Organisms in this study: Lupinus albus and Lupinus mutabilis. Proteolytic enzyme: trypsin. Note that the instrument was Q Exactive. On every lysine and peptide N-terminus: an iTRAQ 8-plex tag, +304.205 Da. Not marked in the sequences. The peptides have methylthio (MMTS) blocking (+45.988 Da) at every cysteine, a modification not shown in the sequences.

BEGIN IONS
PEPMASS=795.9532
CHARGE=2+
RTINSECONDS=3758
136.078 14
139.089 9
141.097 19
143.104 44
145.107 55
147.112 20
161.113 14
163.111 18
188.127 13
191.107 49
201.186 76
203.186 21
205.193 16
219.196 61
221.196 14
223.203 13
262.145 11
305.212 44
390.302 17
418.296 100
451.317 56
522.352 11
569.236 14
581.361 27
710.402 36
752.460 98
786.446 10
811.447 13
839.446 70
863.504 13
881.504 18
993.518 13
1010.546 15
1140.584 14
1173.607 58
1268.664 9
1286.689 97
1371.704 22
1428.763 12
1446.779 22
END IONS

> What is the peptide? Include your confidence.
IYEEPGFK - 0.99

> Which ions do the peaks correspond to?
418.296 is b1, 752.460 is y4, 839.446 is b4, 1173.607 is y7, 451.317 is y1, 305.212 is intact tag, 710.402 is b3, 581.361 is b2, 881.504 is y5, 390.302 is a1, 1010.546 is y6, 1140.584 is b7, 811.447 is a4, 993.518 is b6

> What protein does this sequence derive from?
2,3-bisphosphoglycerate-independent phosphoglycerate mutase (LLUT_LOCUS30531, A0AAV1Y667, Lupinus luteus), residues 115 to 122.